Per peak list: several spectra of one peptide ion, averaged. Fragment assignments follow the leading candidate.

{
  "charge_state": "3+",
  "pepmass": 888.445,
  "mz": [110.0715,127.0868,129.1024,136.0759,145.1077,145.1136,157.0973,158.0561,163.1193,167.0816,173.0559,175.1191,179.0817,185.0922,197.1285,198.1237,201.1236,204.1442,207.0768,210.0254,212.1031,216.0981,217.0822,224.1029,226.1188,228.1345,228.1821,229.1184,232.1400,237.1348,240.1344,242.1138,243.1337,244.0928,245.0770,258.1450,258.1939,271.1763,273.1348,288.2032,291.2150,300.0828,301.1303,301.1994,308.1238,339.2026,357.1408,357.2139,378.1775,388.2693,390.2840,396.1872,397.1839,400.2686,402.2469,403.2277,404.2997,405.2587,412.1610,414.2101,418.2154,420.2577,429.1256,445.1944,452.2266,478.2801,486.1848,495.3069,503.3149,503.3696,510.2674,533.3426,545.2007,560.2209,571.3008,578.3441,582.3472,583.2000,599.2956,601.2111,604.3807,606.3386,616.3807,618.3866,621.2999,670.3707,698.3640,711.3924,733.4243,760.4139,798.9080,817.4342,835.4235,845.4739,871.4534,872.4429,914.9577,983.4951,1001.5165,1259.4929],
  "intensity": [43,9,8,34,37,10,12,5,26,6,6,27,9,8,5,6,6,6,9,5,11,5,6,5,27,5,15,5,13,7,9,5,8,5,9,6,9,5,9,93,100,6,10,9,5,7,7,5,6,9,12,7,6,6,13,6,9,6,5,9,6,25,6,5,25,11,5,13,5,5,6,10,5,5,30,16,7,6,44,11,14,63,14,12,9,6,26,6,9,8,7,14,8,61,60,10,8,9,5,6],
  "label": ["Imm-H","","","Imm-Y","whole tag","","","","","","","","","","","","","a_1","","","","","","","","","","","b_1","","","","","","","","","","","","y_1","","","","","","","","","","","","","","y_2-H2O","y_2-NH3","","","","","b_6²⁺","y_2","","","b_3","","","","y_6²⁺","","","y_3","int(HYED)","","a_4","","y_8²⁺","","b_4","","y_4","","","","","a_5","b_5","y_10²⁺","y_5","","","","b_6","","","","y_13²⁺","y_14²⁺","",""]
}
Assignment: [iTRAQ4plex]-SYGFVHYEDEESAK[iTRAQ4plex]EAIEK[iTRAQ4plex]
Chance of being right: 99%
Molecular formula: C111[13C]9H179N26[15N]3O39; Monoisotopic mass: 2662.3128 Da; Intensity explained: 36%; Backbone bonds with an ion: 13 of 18

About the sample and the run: This one is from Plasmodium falciparum. How were the ions fragmented? By HCD.